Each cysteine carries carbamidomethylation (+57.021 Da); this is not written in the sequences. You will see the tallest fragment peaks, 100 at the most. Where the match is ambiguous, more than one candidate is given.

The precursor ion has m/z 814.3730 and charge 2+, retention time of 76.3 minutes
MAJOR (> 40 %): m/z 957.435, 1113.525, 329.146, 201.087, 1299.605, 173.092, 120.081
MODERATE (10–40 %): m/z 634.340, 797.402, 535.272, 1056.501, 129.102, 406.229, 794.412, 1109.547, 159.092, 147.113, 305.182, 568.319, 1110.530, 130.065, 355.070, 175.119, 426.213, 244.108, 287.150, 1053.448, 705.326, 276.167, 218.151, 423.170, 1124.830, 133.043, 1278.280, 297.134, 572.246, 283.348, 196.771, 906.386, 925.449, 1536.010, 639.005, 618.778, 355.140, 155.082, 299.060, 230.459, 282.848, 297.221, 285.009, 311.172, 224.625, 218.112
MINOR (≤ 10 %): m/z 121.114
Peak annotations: y1-18 = 129.102 | immonium C(cam) = 133.043 | y1 = 147.113 | immonium W = 159.092 | a2 = 173.092 | b2 = 201.087 | y2 = 218.151 | internal-WG = 244.108 | y3 = 305.182 | b3 = 329.146 | y4 = 406.229 | internal-VCY = 423.170 | y5 = 535.272 | b5 = 572.246 | y6 = 634.340 | y12-18^2 = 705.326 | y7 = 797.402 | y8 = 957.435 | y9 = 1056.501 | y10 = 1113.525 | y11 = 1299.605
Peptide call: AEQWGVCYVETSAK (99%)
Mods: only the fixed ones | Molecular formula: C71H106N18O24S | Theoretical neutral mass: 1626.7348 Da | Mass error: -2.1 ppm | Bonds covered: 12 of 13 | Organism: Dicentrarchus labrax | Measured neutral mass: 1626.731 Da

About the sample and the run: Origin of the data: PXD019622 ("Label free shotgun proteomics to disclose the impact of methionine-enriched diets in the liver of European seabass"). Taxonomy: Dicentrarchus labrax. Experimental condition: material: liver; time: 85 days of feeding. Protease: trypsin. Instrument: Q Exactive.